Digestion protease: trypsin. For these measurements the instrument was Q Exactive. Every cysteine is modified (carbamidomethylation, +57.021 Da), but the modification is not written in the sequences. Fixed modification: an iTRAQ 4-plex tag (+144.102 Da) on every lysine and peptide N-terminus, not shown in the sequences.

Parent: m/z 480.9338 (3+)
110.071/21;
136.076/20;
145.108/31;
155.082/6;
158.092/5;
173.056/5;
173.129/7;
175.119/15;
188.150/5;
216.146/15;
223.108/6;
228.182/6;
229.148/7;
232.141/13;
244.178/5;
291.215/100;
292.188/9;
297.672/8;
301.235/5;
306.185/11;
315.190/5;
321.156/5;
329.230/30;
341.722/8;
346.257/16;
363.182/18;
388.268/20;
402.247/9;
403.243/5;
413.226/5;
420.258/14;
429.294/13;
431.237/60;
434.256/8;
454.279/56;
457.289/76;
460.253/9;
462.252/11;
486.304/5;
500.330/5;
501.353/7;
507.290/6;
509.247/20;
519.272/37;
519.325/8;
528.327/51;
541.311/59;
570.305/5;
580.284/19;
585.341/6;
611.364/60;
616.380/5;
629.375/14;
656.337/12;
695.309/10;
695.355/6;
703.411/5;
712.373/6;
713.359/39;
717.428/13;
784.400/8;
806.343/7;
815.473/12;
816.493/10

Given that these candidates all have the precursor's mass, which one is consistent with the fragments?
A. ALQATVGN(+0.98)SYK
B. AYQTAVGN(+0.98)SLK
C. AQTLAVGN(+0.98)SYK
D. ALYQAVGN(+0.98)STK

Choice A, ALQATVGN(+0.98)SYK. Looking at matched b and y ions, we get 10 for A, 2 for B, 7 for C and 3 for D.

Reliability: near certain, 99%
Marked peaks: 136.08 is imm Y, 145.11 is tag ion, 173.06 is internal GN(+0.98), 188.15 is a1+, 216.15 is b1+, 291.22 is y1+, 301.24 is a2+, 329.23 is b2+, 429.29 is a3+, 454.28 is y2+, 457.29 is b3+, 500.33 is a4+, 528.33 is b4+, 541.31 is y3+, 611.36 is b5-H2O+, 629.38 is b5+, 656.34 is y4+, 695.36 is y5-H2O+, 713.36 is y5+